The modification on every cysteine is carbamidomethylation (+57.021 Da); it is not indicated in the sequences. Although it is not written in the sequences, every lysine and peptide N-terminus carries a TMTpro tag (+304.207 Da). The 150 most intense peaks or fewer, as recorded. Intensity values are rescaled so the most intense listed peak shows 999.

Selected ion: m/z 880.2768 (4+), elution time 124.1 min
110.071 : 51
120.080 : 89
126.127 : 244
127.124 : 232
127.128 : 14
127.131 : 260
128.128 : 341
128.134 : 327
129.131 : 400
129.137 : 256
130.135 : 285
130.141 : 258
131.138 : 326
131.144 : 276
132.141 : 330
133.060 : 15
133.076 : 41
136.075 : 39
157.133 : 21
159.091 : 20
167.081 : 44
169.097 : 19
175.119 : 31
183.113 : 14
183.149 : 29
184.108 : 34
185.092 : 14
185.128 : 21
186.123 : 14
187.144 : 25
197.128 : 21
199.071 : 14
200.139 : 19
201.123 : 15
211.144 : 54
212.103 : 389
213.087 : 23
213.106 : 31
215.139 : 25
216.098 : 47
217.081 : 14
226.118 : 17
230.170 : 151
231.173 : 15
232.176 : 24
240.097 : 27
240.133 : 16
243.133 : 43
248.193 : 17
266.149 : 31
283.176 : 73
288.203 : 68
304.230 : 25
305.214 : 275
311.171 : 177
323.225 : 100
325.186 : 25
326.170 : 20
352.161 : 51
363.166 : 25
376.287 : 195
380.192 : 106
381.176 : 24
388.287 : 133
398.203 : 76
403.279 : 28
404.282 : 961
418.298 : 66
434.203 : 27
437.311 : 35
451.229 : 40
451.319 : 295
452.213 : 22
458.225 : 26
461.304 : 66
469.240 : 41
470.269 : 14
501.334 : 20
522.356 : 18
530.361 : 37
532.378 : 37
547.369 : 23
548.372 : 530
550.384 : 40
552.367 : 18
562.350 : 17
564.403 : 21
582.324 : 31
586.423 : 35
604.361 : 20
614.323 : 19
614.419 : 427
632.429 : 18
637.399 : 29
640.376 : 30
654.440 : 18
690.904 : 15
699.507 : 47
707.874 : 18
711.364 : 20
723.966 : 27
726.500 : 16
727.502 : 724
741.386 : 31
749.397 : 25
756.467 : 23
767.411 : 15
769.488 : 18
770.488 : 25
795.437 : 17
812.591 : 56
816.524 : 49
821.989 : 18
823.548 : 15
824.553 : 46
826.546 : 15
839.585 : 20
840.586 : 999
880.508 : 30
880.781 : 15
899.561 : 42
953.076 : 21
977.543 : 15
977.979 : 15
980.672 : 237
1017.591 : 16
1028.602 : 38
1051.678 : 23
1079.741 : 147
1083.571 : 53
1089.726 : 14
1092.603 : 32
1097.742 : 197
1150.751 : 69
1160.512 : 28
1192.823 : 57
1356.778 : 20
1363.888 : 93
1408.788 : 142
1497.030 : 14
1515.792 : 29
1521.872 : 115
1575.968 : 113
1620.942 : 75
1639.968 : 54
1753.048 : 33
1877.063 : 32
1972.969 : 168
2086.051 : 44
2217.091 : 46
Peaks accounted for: 451.319 (y1) | 548.372 (y2) | 980.672 (y3) | 1079.741 (y4) | 1192.823 (y5) | 1363.888 (y7) | 1639.968 (y9) | 1753.048 (y10) | 404.282 (b1) | 501.334 (b2) | 614.419 (b3) | 727.502 (b4) | 840.586 (b5) | 1051.678 (b7) | 1150.751 (b8) | 530.361 (y2-18) | 1575.968 (y9-64) | 1620.942 (b13-17) | 376.287 (a1) | 586.423 (a3) | 699.507 (a4) | 812.591 (a5) | 157.133 (int AL-28) | 183.149 (int PL-28) | 184.108 (int PN-28) | 185.128 (int AL) | 199.071 (int ES-18) | 211.144 (int PL) | 212.103 (int PN) | 215.139 (int LE-28) | 216.098 (int SQ) | 217.081 (int ES) | 243.133 (int LE) | 311.171 (int PNV) | 325.186 (int LPN) | 398.203 (int PNVS) | 437.311 (int PLLL) | 458.225 (int LESQ) | 469.240 (int PNVSA) | 532.378 (int VK) | 582.324 (int PNVSAL) | 305.214 (cleaved tag) | 126.127 (reporter) | 127.124 (reporter) | 127.128 (reporter) | 127.131 (reporter) | 128.128 (reporter) | 128.134 (reporter) | 129.131 (reporter) | 129.137 (reporter) | 130.135 (reporter) | 130.141 (reporter) | 131.138 (reporter) | 131.144 (reporter) | 132.141 (reporter) | 213.106 (int PN iso1)
Interpretation: VPLLLPNVSALESQIEM(+15.99)GNIVKPK
Confidence: 0.99
Molecular formula: C141[13C]21H276N32[15N]6O44S; Monoisotopic mass: 3517.0775 Da; Share of listed intensity explained: 75%; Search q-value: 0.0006; From protein: Reticulon-4 (Rtn4, Q99P72); Location: 918-941; Taxon: Mus musculus; Precursor neutral mass: 3517.078 Da
Another precursor seems to contribute: KPSETQELVQQVLSLATQDSDNPDLR, charge 4, m/z 880.73; its peaks: 175.119 (y1) | 288.203 (y2) | 614.323 (y5) | 1160.512 (y10) | 1408.788 (b7) | 1521.872 (b8) | 1877.063 (b11)

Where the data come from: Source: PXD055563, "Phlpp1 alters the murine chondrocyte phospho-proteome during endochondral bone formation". The sample derives from Mus musculus. Sample details: material: chondrocytes; extract: total protein (unenriched); fraction: 10. Cleaved with trypsin. The peptides were measured on Orbitrap Fusion Lumos.